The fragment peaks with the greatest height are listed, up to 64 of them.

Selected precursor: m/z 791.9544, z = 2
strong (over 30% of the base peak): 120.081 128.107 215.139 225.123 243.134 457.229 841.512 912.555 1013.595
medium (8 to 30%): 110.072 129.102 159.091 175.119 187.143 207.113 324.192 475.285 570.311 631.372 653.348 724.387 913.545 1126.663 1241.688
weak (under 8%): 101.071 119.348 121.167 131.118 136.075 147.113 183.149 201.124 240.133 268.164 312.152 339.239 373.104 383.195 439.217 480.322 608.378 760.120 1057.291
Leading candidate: (ac)-LSVDLTAPLGVLQSK
Match probability: 80%
Measured neutral mass: 1581.894 Da
Peaks accounted for:
  101.071 immonium Q
  128.107 a1+
  129.102 y1-H2O+
  147.113 y1+
  215.139 a2+
  225.123 b2-H2O+
  243.134 b2+
  268.164 int(PLG)
  324.192 b3-H2O+
  439.217 b4-H2O+
  457.229 b4+
  475.285 y4+
  570.311 b5+
  608.378 int(PLGVLQ)
  631.372 y6+
  653.348 b6-H2O+
  724.387 b7-H2O+
  841.512 y8+
  912.555 y9+
  1013.595 y10+
  1126.663 y11+
  1241.688 y12+

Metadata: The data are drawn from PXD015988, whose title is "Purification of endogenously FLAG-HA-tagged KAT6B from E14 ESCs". Species: Mus musculus. Sample details: strain: E14 embryonic stem cells; material: nuclear extract; genotype: endogenous N-terminal FLAG-HA-tagged Kat6b; treatment: FLAG affinity purification, bait KAT6B; extract: anti-FLAG pull-down eluate, in-gel trypsin digest. Enzymatic digestion was performed using trypsin. How were the spectra acquired? On Orbitrap Fusion Lumos, using HCD.